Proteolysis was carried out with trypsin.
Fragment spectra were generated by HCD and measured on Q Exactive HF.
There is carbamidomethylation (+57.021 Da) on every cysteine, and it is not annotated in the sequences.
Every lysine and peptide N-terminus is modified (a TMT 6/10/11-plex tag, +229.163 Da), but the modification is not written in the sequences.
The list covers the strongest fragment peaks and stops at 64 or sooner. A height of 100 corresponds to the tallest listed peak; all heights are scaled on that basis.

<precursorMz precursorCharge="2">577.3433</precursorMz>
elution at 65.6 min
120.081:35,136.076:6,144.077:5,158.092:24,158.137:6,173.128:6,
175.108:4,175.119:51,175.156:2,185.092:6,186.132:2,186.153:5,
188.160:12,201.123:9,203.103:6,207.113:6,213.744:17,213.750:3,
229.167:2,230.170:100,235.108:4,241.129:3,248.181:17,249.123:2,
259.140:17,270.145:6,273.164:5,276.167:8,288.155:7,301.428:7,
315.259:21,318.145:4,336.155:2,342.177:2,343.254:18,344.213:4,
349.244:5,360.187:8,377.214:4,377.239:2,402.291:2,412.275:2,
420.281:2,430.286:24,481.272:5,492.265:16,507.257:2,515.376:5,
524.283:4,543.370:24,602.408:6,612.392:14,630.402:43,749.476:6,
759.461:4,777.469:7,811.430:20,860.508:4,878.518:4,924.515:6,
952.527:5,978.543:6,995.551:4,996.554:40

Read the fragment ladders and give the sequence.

At charge 2+, a precursor m/z of 577.3433 gives a neutral mass of 1152.672 Da.

The y ions, taken from the C-terminus, build up from water plus a proton (19.018):
y1 175.119: +156.101 = R
y2 276.167: +101.048 = T
y3 377.214: +101.047 = T
y4 524.283: +147.069 = F
y 811.430: +287.147 = a gap that could be M + R
Last y ion to whole peptide (MH+): 342.25 = L/I with the terminal +229.16

b series (read from the N-terminus; start 1.007, a proton):
b1 343.254: +342.247 = L/I with the terminal +229.16
b2 430.286: +87.032 = S
b3 543.370: +113.084 = L/I
b4 630.402: +87.032 = S
b5 777.469: +147.067 = F
b6 878.518: +101.049 = T
Delta mass, final b ion to full peptide (MH+ minus water): 257.15 = a gap that could be R + T

The matched peptide is ISLSFTTR, calculated mass 1152.671 Da. The ladders do not distinguish L from I.

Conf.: firm, 99%
Explained peaks:
175.12 y1
276.17 y2
377.21 y3
524.28 y4
811.43 y7
343.25 b1
430.29 b2
543.37 b3
630.40 b4
777.47 b5
878.52 b6
158.09 y1-NH3
259.14 y2-NH3
360.19 y3-NH3
507.26 y4-NH3
412.28 b2-H2O
612.39 b4-H2O
759.46 b5-H2O
860.51 b6-H2O
315.26 a1
402.29 a2
515.38 a3
602.41 a4
749.48 a5
173.13 internal-SL-CO
175.11 internal-TT-CO
185.09 internal-TT-H2O
201.12 internal-SL
203.10 internal-TT
207.11 internal-SF-CO
235.11 internal-SF
249.12 internal-FT
270.15 internal-SLS-H2O
288.16 internal-SLS
318.15 internal-SFT-H2O
336.16 internal-SFT
120.08 immonium F
230.17 cleaved tag